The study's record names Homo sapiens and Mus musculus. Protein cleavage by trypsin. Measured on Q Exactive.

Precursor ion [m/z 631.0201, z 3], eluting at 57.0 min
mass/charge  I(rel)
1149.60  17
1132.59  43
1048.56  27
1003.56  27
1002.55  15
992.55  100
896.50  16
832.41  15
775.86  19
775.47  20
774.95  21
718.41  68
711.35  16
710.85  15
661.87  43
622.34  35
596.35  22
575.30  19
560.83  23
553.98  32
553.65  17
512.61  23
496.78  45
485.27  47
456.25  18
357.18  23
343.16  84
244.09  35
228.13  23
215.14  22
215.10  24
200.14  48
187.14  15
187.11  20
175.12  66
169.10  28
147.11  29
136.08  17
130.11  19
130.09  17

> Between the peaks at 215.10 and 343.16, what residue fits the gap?
The interval measures 128.06 and matches glutamine (Q), residue mass 128.06.

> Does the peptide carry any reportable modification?
No, nothing to report.

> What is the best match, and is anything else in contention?
VDQIIMAKPAGGPKPPSGK
ID confidence: very strong, 99%

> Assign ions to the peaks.
130.09: y1-17
147.11: y1
169.10: int. PA
187.11: a2
200.14: int. AK
215.10: b2
244.09: int. DQ
343.16: b3
357.18: int. DQI
456.25: b4
485.27: y5
496.78: y11(2+)
560.83: y12(2+)
596.35: y13(2+)
661.87: y14(2+)
718.41: y15(2+)
774.95: y16(2+)
992.55: y11